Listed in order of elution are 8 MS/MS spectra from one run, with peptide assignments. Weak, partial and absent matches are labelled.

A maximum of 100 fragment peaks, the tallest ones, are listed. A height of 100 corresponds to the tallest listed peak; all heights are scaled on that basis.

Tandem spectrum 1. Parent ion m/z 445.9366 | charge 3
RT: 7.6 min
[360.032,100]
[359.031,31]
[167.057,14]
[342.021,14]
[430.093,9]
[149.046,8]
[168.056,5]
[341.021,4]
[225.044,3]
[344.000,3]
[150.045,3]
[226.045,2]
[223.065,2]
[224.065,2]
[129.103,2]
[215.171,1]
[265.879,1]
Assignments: none made
Peptide call: no confident match

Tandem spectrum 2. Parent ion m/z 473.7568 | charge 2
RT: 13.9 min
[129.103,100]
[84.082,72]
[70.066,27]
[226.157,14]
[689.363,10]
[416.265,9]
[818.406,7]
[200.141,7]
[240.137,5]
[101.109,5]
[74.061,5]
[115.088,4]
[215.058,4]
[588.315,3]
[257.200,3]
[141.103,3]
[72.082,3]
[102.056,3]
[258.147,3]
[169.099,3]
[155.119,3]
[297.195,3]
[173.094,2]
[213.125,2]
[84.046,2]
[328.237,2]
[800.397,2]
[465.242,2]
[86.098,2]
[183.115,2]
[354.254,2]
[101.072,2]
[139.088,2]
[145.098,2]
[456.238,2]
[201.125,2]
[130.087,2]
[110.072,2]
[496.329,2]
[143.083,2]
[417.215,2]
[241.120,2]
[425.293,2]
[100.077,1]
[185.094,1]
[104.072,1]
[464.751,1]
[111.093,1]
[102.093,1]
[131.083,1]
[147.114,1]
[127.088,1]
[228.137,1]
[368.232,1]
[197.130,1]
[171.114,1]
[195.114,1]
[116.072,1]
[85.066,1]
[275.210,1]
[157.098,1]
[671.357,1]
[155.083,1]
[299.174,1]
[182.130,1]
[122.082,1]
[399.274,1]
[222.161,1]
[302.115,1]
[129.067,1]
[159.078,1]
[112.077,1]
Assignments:
imm K-NH3 84.082
y(7) 689.363
y(4) 416.265
y(8) 818.406
b(2)-H2O 240.137
a(1) 101.109
imm T 74.061
y(6) 588.315
imm E 102.056
b(2) 258.147
imm E-H2O 84.046
y(8)-H2O 800.397
prec-NH3++ 465.242
imm L/I 86.098
b(2)-NH3 241.120
prec-H2O++ 464.751
y(7)-H2O 671.357
Peptide call: KETGDGRAL
Confidence: 90%
Alternatives: none
Monoisotopic mass: 945.4880 Da; Backbone bonds with an ion: 4 of 8; Taxon: Homo sapiens

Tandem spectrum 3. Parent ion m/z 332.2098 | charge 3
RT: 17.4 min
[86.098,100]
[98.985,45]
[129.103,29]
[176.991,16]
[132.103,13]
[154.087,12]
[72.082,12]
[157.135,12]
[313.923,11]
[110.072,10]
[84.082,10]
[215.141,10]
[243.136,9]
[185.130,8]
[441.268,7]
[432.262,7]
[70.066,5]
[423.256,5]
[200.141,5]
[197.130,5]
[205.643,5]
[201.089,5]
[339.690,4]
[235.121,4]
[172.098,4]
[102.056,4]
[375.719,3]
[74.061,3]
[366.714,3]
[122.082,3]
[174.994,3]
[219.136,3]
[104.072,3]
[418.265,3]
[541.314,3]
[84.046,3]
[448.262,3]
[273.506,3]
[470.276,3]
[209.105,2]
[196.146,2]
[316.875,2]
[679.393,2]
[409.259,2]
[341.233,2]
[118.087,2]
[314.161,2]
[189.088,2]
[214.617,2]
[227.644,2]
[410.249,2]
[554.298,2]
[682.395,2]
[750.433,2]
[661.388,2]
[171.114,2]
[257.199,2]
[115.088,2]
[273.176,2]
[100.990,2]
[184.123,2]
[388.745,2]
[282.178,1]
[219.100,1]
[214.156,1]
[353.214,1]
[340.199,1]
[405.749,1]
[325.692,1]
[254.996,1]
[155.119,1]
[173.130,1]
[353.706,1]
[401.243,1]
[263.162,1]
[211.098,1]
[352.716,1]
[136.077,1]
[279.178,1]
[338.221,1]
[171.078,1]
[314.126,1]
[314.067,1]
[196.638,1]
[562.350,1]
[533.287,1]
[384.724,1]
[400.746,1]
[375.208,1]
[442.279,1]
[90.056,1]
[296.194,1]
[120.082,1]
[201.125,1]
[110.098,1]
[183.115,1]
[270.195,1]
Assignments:
imm L/I 86.098
y(1) 132.103
a(2) 157.135
imm H 110.072
imm K-NH3 84.082
b(2) 185.130
y(8)++ 441.268
b(8)++ 432.262
imm P 70.066
b(8)-H2O++ 423.256
imm T 74.061
y(2) 219.136
y(5) 554.298
y(6) 682.395
b(7)++ 388.745
y(7)++ 405.749
b(6)++ 338.221
y(2)-H2O 201.125
Peptide call: LAKKPHTSL
Confidence: 95%
Alternatives: none
Monoisotopic mass: 993.5971 Da; Backbone bonds with an ion: 7 of 8; Taxon: Homo sapiens

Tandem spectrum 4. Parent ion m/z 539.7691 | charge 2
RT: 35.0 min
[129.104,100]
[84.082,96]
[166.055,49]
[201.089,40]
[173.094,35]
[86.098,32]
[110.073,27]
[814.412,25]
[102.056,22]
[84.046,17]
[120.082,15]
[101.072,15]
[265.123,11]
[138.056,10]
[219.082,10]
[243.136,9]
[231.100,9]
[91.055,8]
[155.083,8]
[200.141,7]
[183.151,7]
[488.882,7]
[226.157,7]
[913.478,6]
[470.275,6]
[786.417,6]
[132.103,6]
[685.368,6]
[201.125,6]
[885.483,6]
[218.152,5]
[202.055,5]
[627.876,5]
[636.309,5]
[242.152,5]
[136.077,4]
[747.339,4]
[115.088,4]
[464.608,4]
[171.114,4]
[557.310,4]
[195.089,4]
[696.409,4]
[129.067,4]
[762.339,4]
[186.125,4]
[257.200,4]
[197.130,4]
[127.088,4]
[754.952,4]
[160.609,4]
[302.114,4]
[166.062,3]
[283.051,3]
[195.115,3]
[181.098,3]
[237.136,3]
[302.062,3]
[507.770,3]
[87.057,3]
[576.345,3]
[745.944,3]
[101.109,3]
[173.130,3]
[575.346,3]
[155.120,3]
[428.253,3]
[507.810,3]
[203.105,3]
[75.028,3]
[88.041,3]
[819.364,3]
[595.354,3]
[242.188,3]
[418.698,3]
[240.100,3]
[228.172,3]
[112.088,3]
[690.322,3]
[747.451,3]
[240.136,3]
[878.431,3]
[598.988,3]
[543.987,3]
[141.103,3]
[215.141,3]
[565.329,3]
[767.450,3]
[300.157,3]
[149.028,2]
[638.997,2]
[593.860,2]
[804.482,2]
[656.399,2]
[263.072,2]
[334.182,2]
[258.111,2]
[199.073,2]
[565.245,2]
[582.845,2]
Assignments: none made
Peptide call: unidentified

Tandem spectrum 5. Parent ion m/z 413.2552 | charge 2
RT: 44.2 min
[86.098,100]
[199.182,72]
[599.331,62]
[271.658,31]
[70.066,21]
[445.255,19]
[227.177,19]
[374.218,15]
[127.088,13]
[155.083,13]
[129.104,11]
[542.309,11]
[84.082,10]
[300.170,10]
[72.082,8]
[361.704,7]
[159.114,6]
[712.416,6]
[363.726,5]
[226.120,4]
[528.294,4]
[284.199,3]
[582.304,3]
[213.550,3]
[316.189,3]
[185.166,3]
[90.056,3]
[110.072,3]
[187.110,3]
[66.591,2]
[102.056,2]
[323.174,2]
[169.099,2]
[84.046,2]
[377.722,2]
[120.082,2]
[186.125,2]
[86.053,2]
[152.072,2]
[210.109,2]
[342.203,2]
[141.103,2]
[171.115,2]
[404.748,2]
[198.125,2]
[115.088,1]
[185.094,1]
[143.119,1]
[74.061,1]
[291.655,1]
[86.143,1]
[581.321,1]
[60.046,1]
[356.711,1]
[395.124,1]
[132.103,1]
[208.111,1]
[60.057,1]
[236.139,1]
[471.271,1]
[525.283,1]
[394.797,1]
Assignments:
imm L/I 86.098
a(2) 199.182
y(7) 599.331
y(6)++ 271.658
imm P 70.066
y(5) 445.255
b(2) 227.177
y(4) 374.218
int(GP-CO) 127.088
int(GP) 155.083
y(6) 542.309
y(7)++ 300.170
y(8) 712.416
int(GPA) 226.120
b(3) 284.199
y(7)-NH3 582.304
y(1) 90.056
int(PA) 169.099
int(PA-CO) 141.103
int(LG) 171.115
int(LG-CO) 143.119
y(7)-NH3++ 291.655
y(8)++ 356.711
y(6)-NH3 525.283
Peptide call: LLGPAGARA
Confidence: 95%
Alternatives: none
Monoisotopic mass: 824.4868 Da; Backbone bonds with an ion: 6 of 8; Taxon: Homo sapiens

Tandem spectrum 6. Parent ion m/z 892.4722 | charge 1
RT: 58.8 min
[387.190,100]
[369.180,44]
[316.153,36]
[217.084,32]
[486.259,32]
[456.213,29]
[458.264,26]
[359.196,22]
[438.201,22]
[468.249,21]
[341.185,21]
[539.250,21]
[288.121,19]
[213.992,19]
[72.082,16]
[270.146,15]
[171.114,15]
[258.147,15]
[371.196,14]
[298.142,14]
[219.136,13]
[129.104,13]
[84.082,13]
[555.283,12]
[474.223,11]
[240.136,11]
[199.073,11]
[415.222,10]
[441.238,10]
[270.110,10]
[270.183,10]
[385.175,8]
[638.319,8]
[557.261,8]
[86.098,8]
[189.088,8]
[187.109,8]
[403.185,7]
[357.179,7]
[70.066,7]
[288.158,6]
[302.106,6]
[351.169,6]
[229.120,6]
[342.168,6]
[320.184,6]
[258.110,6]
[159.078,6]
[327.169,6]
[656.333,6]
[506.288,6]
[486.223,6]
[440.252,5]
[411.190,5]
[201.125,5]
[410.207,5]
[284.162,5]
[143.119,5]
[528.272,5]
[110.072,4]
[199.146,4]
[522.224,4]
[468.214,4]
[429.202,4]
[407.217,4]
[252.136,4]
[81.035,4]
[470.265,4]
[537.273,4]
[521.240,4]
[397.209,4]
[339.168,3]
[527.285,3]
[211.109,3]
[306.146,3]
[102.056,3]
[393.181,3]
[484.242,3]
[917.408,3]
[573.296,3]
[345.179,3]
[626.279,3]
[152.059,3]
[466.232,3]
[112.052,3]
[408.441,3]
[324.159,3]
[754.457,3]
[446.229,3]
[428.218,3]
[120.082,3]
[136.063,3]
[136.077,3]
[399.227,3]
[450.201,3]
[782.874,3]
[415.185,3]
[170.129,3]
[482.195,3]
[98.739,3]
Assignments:
b(4) 387.190
b(4)-H2O 369.180
int(SEV) 316.153
b(5) 486.259
a(5) 458.264
a(4) 359.196
b(5)-H2O 468.249
int(ASE) 288.121
imm V 72.082
int(VST-H2O) 270.146
b(2) 171.114
b(3) 258.147
int(SEV-H2O) 298.142
y(2) 219.136
b(6)-H2O 555.283
int(ASE-H2O) 270.110
imm L/I 86.098
int(SEVS) 403.185
int(VST) 288.158
y(3) 320.184
b(7)-H2O 656.333
y(5) 506.288
y(2)-H2O 201.125
a(2) 143.119
y(4) 407.217
imm E 102.056
b(6) 573.296
Peptide call: VASEVSTSL
Confidence: 95%
Alternatives: none
Monoisotopic mass: 891.4549 Da; Backbone bonds with an ion: 6 of 8; Taxon: Homo sapiens

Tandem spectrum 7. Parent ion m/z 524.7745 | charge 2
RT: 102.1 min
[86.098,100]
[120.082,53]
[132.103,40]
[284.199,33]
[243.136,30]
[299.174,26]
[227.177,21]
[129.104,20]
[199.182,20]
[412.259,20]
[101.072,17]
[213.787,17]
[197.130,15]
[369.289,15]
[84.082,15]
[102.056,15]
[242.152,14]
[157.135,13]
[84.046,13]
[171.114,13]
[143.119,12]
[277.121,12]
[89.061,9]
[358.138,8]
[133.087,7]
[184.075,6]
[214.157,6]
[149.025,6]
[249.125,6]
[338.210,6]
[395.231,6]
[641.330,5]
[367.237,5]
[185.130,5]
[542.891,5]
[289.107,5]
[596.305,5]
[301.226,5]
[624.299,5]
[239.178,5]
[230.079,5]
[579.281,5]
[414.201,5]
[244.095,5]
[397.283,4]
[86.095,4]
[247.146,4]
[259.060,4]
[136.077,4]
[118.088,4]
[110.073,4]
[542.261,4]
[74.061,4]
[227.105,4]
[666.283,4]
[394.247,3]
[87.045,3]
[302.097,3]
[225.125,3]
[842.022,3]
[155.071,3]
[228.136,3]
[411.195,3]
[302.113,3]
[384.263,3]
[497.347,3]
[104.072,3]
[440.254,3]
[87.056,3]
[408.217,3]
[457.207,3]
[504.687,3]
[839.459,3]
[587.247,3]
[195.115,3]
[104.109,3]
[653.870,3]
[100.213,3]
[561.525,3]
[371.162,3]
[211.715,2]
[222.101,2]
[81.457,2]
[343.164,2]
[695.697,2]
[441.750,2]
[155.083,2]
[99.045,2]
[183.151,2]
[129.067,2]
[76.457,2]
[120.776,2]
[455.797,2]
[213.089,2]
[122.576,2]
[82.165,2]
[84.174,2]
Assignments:
imm L/I 86.098
imm F 120.082
y(1) 132.103
y(2)-H2O 243.136
b(3) 299.174
imm Q 101.072
imm E 102.056
a(2) 157.135
imm E-H2O 84.046
int(NDQ) 358.138
b(6) 641.330
b(2) 185.130
b(6)-NH3 624.299
b(4) 414.201
b(5) 542.261
imm N 87.056
y(3) 408.217
int(NDQV) 457.207
int(LND) 343.164
Peptide call: ALNDQVFEI
Confidence: 85%
Alternatives: none
Monoisotopic mass: 1047.5237 Da; Backbone bonds with an ion: 6 of 8; Taxon: Homo sapiens

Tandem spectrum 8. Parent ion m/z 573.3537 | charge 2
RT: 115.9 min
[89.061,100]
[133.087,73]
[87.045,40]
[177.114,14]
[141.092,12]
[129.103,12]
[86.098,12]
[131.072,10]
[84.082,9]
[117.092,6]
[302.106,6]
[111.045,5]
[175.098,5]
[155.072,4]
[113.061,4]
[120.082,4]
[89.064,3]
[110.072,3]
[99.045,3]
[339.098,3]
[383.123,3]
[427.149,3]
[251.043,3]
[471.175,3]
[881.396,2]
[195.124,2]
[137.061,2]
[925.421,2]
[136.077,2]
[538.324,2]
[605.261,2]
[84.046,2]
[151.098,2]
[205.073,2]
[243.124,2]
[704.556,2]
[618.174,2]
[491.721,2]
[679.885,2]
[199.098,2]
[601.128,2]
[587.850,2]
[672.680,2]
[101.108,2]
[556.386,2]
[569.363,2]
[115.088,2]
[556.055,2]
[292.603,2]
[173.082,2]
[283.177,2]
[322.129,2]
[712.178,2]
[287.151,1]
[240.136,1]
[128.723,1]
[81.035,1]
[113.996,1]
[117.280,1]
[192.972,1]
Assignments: none made
Peptide call: no peptide assigned

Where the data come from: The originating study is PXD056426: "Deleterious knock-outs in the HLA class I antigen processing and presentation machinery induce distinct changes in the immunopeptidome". The sample under study is from Homo sapiens. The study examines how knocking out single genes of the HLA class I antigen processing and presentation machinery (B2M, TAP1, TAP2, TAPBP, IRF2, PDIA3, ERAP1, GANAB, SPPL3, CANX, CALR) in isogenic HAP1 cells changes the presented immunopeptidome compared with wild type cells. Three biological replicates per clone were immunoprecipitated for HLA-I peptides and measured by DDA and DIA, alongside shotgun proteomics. Sample conditions: strain: HAP1; material: cultured cells; extract: HLA class I immunopeptides (W6/32 immunoprecipitation). The analysis was done without digesting the sample with a protease. The spectra come from Q Exactive HF, and fragmentation was by HCD.